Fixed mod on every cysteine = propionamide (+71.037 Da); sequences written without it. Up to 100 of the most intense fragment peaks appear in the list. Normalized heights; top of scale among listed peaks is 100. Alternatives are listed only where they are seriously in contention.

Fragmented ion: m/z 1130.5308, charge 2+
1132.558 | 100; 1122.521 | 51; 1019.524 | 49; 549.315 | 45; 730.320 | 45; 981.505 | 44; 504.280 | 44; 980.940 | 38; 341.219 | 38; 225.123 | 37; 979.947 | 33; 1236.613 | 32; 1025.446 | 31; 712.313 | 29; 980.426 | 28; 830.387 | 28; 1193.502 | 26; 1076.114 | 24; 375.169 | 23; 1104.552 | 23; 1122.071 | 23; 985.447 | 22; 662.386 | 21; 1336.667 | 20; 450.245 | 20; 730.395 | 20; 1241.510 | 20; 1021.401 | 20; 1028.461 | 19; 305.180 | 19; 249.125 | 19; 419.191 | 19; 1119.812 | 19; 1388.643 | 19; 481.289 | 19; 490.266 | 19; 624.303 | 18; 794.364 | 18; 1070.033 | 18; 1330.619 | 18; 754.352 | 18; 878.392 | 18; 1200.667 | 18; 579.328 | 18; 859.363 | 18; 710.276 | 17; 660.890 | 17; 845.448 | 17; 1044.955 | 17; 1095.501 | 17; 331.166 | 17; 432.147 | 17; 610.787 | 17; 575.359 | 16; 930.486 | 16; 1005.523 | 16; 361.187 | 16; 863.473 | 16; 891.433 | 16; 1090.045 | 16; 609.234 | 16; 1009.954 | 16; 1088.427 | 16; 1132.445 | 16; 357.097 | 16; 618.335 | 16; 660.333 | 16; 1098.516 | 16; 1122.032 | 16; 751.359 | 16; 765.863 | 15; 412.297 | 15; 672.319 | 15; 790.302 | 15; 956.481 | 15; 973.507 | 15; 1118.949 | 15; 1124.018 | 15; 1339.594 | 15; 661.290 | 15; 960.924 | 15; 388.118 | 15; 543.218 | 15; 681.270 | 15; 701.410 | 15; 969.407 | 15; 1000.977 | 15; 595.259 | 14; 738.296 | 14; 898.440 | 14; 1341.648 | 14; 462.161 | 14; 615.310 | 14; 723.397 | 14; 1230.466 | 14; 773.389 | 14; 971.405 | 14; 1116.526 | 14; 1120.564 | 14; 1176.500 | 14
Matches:
  LQVYCDMTTDGGGWIVFQR [99%]
Modified residues: only the fixed ones
Formula: C100H150N26O30S2
Monoisotopic mass: 2259.0453 Da
Intensity explained: 19%
Bonds covered: 9 of 18
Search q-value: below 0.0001
From protein: Tenascin-R (TNR, Q92752)
Organism: Homo sapiens
Neutral mass: 2259.047 Da
Order not fixed by the main ion series: L1-Q2, C5-M7, T9-D10, G11-W14, F17-R19
Fragment assignments:
mz,ion
450.245,y3
549.315,y4
662.386,y5
1019.524,y9
1336.667,y12
1009.954,y17²⁺
341.219,b3
504.280,b4
1025.446,b8
1241.510,b10
660.333,y12-NH3²⁺
225.123,b2-NH3
661.290,b5-NH3
1122.032,p-NH3²⁺

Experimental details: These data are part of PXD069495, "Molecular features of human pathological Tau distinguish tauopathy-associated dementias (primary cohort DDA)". organism=Homo sapiens. The sample: material: cerebral cortex; clinical group: chronic traumatic encephalopathy; extract: sarkosyl-insoluble fraction. The enzyme used for digestion was trypsin. Spectra from timsTOF Pro.